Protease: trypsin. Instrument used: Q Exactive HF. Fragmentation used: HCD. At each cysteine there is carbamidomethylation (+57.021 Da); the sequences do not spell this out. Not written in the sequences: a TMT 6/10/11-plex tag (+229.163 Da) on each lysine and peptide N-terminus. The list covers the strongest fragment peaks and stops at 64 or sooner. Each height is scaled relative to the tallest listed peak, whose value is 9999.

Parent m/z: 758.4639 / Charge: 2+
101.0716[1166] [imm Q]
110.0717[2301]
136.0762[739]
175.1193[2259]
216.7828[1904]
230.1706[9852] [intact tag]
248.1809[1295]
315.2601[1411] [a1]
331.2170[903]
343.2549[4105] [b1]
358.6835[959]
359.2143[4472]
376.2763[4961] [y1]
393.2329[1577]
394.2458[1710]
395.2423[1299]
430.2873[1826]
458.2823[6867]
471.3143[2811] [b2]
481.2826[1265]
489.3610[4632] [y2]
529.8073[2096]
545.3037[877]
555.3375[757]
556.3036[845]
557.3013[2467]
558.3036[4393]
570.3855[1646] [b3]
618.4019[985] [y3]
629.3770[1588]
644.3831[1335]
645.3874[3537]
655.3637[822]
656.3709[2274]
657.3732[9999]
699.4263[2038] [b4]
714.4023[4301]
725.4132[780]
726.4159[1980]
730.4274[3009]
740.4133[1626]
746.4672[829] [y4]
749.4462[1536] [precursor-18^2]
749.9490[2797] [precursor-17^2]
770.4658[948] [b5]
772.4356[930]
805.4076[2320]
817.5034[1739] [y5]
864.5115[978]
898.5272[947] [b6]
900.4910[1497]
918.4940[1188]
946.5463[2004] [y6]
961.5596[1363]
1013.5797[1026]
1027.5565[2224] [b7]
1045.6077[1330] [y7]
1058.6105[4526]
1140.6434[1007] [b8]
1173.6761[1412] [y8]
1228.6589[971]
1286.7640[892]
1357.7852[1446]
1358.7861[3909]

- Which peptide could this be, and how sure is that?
  LQVEAQELK
ID confidence: 99%
Other possibilities: n/a

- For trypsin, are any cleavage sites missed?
  No, none.

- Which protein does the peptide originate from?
  Golgin B1 (Golgb1, G3V6A8), residues 1738 to 1746.

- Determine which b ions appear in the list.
  b1, b2, b3, b4, b5, b6, b7 and b8.

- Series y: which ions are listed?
  y1, y2, y3, y4, y5, y6, y7 and y8.